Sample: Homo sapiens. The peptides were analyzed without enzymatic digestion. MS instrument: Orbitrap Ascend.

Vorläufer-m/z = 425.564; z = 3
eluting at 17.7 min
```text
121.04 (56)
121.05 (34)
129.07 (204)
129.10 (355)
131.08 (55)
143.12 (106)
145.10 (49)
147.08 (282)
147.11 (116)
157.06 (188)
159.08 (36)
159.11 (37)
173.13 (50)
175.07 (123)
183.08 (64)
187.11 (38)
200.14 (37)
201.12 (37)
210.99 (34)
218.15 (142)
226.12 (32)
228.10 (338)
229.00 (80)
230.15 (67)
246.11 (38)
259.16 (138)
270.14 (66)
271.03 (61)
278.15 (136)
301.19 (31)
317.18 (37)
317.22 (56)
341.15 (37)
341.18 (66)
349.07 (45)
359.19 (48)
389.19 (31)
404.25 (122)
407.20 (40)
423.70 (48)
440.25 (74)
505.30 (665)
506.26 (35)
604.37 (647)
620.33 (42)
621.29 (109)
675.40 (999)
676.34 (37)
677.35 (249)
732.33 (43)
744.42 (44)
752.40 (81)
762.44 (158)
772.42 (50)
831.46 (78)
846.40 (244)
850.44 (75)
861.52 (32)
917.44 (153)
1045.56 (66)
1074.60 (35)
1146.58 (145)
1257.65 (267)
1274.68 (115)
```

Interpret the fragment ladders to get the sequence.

The precursor's neutral mass is 1273.670 Da, given m/z 425.564 and charge 3+.

y series, C-terminal residue first, counted from water plus a proton (19.018):
y1 147.11: +128.09 = K
y2 278.15: +131.04 = M
y3 407.20: +129.05 = E
y4 506.26: +99.06 = V
y5 621.29: +115.03 = D
y7 846.40: +225.11 = perhaps P + Q (order unknown)
y8 917.44: +71.04 = A
y10 1146.58: +229.14 = perhaps K + T (order unknown)
Last y ion to whole peptide (MH+): 128.10 = K

Combined: K<229.14>A<225.11>DVEMK. These steps give only the mass of each gap.

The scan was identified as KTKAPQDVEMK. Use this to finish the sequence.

229.14: TK, 229.143 by calculation
225.11: PQ, 225.111 by calculation
Whole peptide: calculated 1273.670 Da, measured 1273.670.

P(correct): 99%
Fragment matches:
129.10 y1-H2O+
147.11 y1+
230.15 b2+
278.15 y2+
389.19 y3-H2O+
407.20 y3+
423.70 y7++
506.26 y4+
621.29 y5+
732.33 y6-NH3+
752.40 b7-NH3+
846.40 y7+
917.44 y8+
1146.58 y10+
1274.68 prec+
Another precursor seems to contribute: SSAVTSVAK/2 at m/z 425.24, with b2+ 175.07, y2+ 218.15, b3+ 246.11, y3+ 317.22, y4+ 404.25, y5+ 505.30, y6+ 604.37, y7+ 675.40, y8+ 762.44